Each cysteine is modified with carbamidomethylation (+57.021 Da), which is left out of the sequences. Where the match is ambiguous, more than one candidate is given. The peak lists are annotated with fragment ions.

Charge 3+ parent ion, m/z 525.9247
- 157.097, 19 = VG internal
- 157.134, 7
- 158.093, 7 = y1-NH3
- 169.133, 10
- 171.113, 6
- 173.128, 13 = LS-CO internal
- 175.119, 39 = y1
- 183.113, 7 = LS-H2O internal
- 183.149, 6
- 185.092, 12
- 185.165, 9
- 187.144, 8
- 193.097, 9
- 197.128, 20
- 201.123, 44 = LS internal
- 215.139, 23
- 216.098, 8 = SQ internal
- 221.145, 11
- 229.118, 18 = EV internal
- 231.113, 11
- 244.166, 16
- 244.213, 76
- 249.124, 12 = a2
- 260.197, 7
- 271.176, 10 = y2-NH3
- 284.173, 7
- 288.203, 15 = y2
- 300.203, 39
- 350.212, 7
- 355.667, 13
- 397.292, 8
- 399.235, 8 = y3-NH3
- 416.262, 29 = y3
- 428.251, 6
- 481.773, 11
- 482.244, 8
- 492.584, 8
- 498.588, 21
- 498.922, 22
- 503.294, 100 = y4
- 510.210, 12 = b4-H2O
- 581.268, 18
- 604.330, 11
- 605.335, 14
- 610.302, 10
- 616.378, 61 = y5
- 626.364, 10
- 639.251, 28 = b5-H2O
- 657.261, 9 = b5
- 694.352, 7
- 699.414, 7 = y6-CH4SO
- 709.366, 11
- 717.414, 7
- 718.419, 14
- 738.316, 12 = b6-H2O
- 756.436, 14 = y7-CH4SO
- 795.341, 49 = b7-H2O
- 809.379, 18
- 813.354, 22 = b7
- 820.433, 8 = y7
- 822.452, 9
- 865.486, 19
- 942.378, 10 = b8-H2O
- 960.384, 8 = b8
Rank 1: EFNHEVGM(ox)LSQLR [confident]
Precursor mass error: +0.7 ppm
Protein's organism: Entamoeba histolytica
Measured neutral mass: 1574.752 Da

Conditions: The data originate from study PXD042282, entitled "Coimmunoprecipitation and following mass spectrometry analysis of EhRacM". Sampled organism(s): Entamoeba histolytica HM-1:IMSS. Conditions of this sample: strain: HM-1:IMSS; material: trophozoites; genotype: empty vector (pEhEx-HA mock); treatment: DSP crosslinking; medium: BIS medium; extract: anti-HA co-immunoprecipitation eluate. Digestion was done with trypsin. The spectra were recorded on Orbitrap Fusion Lumos.